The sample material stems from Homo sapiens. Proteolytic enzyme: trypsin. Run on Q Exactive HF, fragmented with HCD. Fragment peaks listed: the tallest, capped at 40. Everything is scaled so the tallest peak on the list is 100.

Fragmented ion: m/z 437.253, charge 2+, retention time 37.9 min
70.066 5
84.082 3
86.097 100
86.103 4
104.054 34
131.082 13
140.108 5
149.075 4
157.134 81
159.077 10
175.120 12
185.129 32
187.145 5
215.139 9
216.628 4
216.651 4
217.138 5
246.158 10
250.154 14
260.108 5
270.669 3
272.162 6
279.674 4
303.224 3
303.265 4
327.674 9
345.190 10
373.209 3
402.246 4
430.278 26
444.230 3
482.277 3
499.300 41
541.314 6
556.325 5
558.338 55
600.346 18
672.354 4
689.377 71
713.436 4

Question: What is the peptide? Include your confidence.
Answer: ALMQK[Propionyl]AR
Match confidence: 90%

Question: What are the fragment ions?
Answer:
y1: 175.120
y2: 246.158
y3: 430.278
y4: 558.338
y4^2+: 279.674
y5: 689.377
y5^2+: 345.190
b2: 185.129
b4: 444.230
y4-17: 541.314
y5-17: 672.354
a2: 157.134
internal-MQ: 260.108
imm L/I: 86.097
imm M: 104.054

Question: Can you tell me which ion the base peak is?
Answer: Peak at m/z 86.097, assigned imm L/I: the immonium ion of leucine or isoleucine.

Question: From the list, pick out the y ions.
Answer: y1, y2, y3, y4 and y5.

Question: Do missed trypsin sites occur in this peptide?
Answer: Count: 0.

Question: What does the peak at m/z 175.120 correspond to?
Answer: m/z 175.120, ion y1, the last residue (R), charge 1+.